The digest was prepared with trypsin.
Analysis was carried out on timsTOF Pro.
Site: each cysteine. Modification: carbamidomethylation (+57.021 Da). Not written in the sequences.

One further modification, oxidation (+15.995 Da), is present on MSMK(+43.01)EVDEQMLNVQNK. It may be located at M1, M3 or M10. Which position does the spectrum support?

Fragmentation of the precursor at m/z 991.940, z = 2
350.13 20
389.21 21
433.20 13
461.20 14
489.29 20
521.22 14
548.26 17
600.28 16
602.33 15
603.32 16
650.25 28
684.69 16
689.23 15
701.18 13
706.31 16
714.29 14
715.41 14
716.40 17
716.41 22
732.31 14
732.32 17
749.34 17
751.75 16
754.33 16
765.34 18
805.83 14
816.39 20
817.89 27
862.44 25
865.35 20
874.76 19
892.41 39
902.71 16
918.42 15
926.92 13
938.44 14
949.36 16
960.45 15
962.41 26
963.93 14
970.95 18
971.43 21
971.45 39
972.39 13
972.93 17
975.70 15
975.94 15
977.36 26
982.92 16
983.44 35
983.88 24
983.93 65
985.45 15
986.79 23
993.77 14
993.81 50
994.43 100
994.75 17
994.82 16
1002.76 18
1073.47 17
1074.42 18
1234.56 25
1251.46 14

Localization to M10 is in line with b5 at 650.25, y7 at 862.44 and y10 at 1234.56; localization to M3 is not. Judged by b5 at 650.25, y7 at 862.44 and y10 at 1234.56, the fit is to M10 and not to M1. Modification site M10, peptide MSMK(+43.01)EVDEQM(+15.99)LNVQNK.

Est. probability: 0.90
Peak identities:
| m/z | ion |
|---|---|
| 389.21 | y3 +QNK |
| 602.33 | y5 +NV |
| 715.41 | y6 +L |
| 862.44 | y7 +M(+15.99) |
| 1234.56 | y10 +DEQ |
| 350.13 | b3 +MSM |
| 521.22 | b4 +K(+43.01) |
| 650.25 | b5 +E |
| 749.34 | b6 +V |
| 732.31 | b6-NH3 |
| 1251.46 | b10-NH3 |
| 983.44 | precursor-NH3++ |